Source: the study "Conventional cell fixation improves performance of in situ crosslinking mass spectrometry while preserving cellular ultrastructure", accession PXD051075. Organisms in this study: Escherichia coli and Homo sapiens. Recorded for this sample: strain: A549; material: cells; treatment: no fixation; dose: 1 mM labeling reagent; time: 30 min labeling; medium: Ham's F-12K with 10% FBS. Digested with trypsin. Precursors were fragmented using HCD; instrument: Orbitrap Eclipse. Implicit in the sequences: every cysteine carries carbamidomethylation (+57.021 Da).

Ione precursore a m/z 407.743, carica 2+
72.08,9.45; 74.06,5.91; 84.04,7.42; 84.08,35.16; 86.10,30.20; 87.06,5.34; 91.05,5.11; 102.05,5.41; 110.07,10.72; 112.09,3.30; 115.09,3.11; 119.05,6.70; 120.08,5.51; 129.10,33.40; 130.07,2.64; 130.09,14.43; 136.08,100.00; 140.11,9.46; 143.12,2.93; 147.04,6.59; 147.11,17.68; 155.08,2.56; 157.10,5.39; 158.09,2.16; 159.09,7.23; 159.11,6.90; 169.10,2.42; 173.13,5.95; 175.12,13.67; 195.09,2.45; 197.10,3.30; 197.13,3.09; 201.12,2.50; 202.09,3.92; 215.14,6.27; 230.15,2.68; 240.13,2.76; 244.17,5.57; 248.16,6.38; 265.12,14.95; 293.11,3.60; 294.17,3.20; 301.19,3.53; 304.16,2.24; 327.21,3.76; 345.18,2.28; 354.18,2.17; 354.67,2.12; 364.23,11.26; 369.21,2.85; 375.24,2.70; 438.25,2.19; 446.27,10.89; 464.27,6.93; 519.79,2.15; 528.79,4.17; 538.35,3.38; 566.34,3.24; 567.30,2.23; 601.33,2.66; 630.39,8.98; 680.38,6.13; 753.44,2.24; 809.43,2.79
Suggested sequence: SPK[+56.0262]ASLR
Match probability: 0.75
Alternative assignments: something unlisted (prob. 0.25)
Precursor neutral mass: 813.471 Da
Peak labels: 175.12 = y1; 375.24 = y3; 446.27 = y4; 630.39 = y5; 364.23 = y6^2; 369.21 = b3; 158.09 = y1-17; 157.10 = a2; 86.10 = imm(L/I); 112.09 = imm(R-17)